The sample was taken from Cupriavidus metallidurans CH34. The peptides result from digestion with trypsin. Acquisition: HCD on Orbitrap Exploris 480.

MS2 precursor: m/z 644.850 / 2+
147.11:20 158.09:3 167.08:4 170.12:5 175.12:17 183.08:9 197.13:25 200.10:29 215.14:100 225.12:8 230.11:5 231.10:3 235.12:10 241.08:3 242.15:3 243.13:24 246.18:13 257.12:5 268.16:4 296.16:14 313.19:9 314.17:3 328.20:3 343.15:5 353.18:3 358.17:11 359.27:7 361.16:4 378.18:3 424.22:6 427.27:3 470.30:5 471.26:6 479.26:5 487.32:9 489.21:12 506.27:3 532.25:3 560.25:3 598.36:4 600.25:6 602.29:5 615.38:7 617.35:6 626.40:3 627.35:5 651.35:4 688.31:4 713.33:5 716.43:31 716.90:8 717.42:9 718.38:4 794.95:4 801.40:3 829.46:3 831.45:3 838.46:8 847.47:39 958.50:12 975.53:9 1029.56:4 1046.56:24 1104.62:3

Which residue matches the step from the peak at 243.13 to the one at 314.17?
Subtraction gives 71.04, which matches the residue mass of alanine (A) (71.04).

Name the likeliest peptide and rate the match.
EIAQMTQQIVK
Match probability: 99%

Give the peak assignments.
[(147.11, "y1"), (200.10, "internal-AQ"), (215.14, "a2"), (225.12, "b2-H2O"), (230.11, "internal-TQ"), (242.15, "internal-QI"), (243.13, "b2"), (246.18, "y2"), (257.12, "internal-QQ"), (296.16, "b3-H2O"), (313.19, "internal-IAQ"), (314.17, "b3"), (343.15, "internal-QMT-H2O"), (358.17, "internal-TQQ"), (359.27, "y3"), (361.16, "internal-QMT"), (424.22, "b4-H2O"), (470.30, "y4-NH3"), (471.26, "internal-TQQI"), (479.26, "y8-H2O++"), (487.32, "y4"), (489.21, "internal-QMTQ"), (598.36, "y5-NH3"), (615.38, "y5"), (716.43, "y6"), (829.46, "y7-H2O"), (847.47, "y7"), (958.50, "y8-NH3"), (975.53, "y8"), (1046.56, "y9")]

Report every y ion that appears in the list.
y1, y2, y3, y4, y5, y6, y7, y8 and y9.

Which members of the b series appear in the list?
b2 and b3.

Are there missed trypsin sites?
Missed sites: 0.

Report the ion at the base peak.
It is a2 at m/z 215.14: the first 2 residues (EI), charge 1+, minus CO.